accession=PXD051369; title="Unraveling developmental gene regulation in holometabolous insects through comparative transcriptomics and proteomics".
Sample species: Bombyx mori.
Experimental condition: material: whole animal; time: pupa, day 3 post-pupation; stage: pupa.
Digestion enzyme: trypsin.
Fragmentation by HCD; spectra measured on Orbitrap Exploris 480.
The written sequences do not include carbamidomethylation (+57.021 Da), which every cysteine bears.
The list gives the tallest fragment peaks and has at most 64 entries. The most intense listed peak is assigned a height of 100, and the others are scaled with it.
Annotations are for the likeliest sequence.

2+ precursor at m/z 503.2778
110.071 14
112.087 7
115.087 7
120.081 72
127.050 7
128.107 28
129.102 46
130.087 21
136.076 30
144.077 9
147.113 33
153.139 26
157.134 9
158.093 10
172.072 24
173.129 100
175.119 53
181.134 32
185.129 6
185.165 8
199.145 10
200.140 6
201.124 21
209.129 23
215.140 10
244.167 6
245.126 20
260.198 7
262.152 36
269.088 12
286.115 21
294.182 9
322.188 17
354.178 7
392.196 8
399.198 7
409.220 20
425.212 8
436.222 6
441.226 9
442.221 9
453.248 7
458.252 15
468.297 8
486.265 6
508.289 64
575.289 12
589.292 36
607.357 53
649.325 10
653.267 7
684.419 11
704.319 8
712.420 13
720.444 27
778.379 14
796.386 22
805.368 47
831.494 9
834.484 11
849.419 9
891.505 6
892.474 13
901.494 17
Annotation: [(120.08, "imm F"), (508.29, "y4"), (175.12, "y1"), (607.36, "y5"), (262.15, "y2"), (720.44, "y6"), (172.07, "b2"), (286.12, "b3"), (245.13, "y2-NH3"), (409.22, "y3"), (269.09, "b3-NH3"), (834.48, "y7"), (158.09, "y1-NH3"), (144.08, "a2"), (392.20, "y3-NH3"), (112.09, "imm R-NH3"), (399.20, "b4"), (891.51, "y8")]
Best hit: NGNLVVFSR
Posterior probability: 0.99
Calculated mass: 1004.5403 Da
Error: +0.7 ppm
Share of listed intensity explained: 37%
Cleavages seen: 8 of 8
Residues whose order the peaks leave open: none